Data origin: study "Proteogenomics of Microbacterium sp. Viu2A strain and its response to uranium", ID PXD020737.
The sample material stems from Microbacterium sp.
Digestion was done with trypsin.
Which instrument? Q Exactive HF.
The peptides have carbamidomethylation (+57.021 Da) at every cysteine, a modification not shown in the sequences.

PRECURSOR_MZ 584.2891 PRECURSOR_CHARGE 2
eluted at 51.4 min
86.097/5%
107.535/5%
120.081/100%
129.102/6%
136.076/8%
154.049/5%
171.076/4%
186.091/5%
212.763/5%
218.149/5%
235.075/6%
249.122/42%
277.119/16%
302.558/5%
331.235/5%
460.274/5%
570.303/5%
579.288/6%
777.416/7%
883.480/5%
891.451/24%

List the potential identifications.
FENGPYELAK, 0.99

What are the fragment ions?
y2 at 218.149; y3 at 331.235; y4 at 460.274; y7 at 777.416; y8 at 891.451; b2 at 277.119; y1-H2O at 129.102; a2 at 249.122; immonium L/I at 86.097; immonium F at 120.081; immonium Y at 136.076

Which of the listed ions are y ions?
y2, y3, y4, y7 and y8.

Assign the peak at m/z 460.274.
m/z 460.274 = y4; the last 4 residues (ELAK), charge 1+.

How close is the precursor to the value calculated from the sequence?
Error in ppm: +2.4 (calculated m/z 584.2877).

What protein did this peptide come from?
Pyruvate kinase (MLI01_18740, A0A4Y4B869, Microbacterium maritypicum), residues 77 to 86; the same sequence is also encoded elsewhere (other genes: 1).